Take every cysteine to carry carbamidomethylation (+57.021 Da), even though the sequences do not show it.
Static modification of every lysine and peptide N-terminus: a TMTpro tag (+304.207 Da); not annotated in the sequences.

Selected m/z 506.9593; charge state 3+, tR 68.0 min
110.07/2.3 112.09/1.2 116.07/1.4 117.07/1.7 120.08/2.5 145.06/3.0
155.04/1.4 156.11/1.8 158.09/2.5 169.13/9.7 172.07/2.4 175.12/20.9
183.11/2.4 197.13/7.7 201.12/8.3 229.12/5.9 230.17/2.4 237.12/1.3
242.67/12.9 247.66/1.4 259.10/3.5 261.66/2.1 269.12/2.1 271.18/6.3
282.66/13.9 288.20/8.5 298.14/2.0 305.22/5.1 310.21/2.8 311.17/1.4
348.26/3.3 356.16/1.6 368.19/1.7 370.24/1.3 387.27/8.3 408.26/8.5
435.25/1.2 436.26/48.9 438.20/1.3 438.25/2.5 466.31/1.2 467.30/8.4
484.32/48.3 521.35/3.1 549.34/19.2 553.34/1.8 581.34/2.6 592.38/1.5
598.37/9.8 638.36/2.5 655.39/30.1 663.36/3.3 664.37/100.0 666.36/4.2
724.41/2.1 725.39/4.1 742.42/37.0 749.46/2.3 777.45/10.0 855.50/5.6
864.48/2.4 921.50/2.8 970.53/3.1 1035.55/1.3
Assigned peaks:
mz,ion
175.12,y1 +R
288.20,y2 +L
387.27,y3 +V
484.32,y4 +P
242.67,y4 2+
598.37,y5 +N
655.39,y6 +G
742.42,y7 +S
855.50,y8 +L
970.53,y9 +D
436.26,b1 +M
549.34,b2 +I
664.37,b3 +D
777.45,b4 +L
864.48,b5 +S
921.50,b6 +G
1035.55,b7 +N
158.09,y1-NH3
271.18,y2-NH3
370.24,y3-NH3
466.31,y4-H2O
467.30,y4-NH3
581.34,y5-NH3
638.36,y6-NH3
724.41,y7-H2O
725.39,y7-NH3
408.26,a1
521.35,a2
749.46,a4
117.07,internal SG-CO
145.06,internal SG
169.13,internal PV-CO
172.07,internal GN
183.11,internal LS-H2O
197.13,internal PV
201.12,internal LS
229.12,internal ID
259.10,internal SGN
269.12,internal GNP
310.21,internal PVL
311.17,internal NPV
356.16,internal SGNP
368.19,internal GNPV
112.09,imm(R-NH3)
305.22,cleaved tag
Putative peptide: MIDLSGNPVLR - 0.99
Precursor mass error: +0.0 ppm | Share of listed intensity explained: 90% | Bond coverage: 10 of 10 | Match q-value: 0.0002 | Protein match: CDP-diacylglycerol--inositol 3-phosphatidyltransferase (CDIPT, O14735) | Protein positions: 122-132 | Observed mass: 1517.856 Da | Residues whose order the peaks leave open: none

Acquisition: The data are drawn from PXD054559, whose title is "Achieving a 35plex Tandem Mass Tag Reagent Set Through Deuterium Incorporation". The sample analysed here came from Homo sapiens. For digestion, trypsin was used. The fragments were produced by HCD.